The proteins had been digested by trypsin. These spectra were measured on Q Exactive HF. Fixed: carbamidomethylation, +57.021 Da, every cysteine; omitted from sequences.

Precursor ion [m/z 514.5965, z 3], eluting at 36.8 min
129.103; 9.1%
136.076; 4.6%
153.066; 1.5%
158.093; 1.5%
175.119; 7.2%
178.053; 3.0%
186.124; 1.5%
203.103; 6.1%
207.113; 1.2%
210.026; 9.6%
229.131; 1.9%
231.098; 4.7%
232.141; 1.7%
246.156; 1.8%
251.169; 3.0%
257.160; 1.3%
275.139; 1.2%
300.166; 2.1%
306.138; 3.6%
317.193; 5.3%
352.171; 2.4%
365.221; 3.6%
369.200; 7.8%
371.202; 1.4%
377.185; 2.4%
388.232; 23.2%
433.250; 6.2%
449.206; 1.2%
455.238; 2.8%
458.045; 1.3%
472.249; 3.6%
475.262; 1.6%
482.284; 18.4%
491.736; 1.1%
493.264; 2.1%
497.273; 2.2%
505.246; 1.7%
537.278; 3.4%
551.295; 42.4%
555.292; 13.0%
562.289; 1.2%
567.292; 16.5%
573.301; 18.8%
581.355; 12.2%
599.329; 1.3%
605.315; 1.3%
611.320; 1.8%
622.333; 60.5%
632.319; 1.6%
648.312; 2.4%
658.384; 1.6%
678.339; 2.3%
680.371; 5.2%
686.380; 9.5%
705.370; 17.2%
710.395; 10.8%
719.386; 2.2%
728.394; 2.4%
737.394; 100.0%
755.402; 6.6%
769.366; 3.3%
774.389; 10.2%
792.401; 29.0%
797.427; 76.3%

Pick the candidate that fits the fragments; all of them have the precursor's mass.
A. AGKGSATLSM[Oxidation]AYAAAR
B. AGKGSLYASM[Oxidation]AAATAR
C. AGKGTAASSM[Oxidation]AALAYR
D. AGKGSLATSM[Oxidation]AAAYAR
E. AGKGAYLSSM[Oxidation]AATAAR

It's A: AGKGSATLSM[Oxidation]AYAAAR. Matched b and y ions per candidate: 11 for A, 4 for B, 3 for C, 8 for D and 5 for E.

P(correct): 99%
Identified fragments: 175.119 (y1+); 246.156 (y2+); 317.193 (y3+); 388.232 (y4+); 551.295 (y5+); 622.333 (y6+); 769.366 (y7+); 257.160 (b3+); 472.249 (b6+); 573.301 (b7+); 686.380 (b8+); 158.093 (y1-NH3+); 229.131 (y2-NH3+); 300.166 (y3-NH3+); 371.202 (y4-NH3+); 705.370 (y7-CH4SO+); 792.401 (y8-CH4SO+); 562.289 (y11-H2O++); 555.292 (b7-H2O+); 755.402 (b9-H2O+); 658.384 (a8+); 493.264 (precursor-CH4SO+++); 377.185 (int AYAA); 449.206 (int TLSM[Oxidation]); 136.076 (Y immonium)